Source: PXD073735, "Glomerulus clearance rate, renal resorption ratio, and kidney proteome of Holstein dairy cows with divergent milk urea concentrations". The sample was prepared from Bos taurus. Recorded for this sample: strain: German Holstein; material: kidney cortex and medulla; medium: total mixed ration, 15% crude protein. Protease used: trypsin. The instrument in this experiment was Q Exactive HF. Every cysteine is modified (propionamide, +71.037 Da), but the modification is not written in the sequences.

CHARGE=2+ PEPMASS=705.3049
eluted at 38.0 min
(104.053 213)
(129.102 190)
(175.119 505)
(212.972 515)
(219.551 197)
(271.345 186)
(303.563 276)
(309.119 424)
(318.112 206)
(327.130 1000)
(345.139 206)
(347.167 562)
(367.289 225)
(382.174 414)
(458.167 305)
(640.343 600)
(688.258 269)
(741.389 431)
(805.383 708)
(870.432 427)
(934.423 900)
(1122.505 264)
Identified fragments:
y1 +R: 175.119
y3 +GD: 347.167
y7: 805.383
y8 +E: 934.423
y10 +GM: 1122.505
b4: 345.139
y6-CH4SO: 640.343
y7-CH4SO: 741.389
y8-CH4SO: 870.432
b4-H2O: 327.130
b5-H2O: 458.167
b7-H2O: 688.258
internal GME: 318.112
immonium M: 104.053
Proposed peptides:
1) EGTGMETPM[Oxidation]IGDR | 99%
Theoretical neutral mass: 1408.5963 Da
Precursor error: -0.7 ppm
Intensity explained: 73%
Bonds covered: 6 of 12
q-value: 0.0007
From protein: peptidylprolyl isomerase (FKBP4, F1MU79)
Position in protein: 40-52
Species: Bos taurus
Measured neutral mass: 1408.595 Da